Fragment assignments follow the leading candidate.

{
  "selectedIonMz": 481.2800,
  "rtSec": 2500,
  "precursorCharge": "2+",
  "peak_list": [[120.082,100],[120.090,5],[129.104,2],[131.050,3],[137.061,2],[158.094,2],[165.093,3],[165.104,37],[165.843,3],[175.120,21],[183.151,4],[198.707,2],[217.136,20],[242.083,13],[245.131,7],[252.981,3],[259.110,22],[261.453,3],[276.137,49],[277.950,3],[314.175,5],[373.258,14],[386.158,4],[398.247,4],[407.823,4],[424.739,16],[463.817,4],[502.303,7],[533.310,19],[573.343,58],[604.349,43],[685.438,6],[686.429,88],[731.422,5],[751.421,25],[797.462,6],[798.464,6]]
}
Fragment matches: 175.120 = y1 +R, 373.258 = y3 +VV, 502.303 = y4 +Q[Deamidated], 573.343 = y5 +A, 686.429 = y6 +I, 276.137 = b2 +FQ, 158.094 = y1-NH3, 797.462 = y7-NH3, 259.110 = b2-NH3, 314.175 = int IAQ[Deamidated], 120.082 = Imm-F
Interpretation: FQIAQ[Deamidated]VVR
P(correct): 0.99
Formula: C44H72N12O12 | Precursor error: +6.4 ppm | Matched intensity: 60% | Bond coverage: 5 of 7 | Stretches of unproven order: F1-Q2

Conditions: organism=Homo sapiens. Cleavage enzyme: trypsin. Method used for fragmentation: HCD.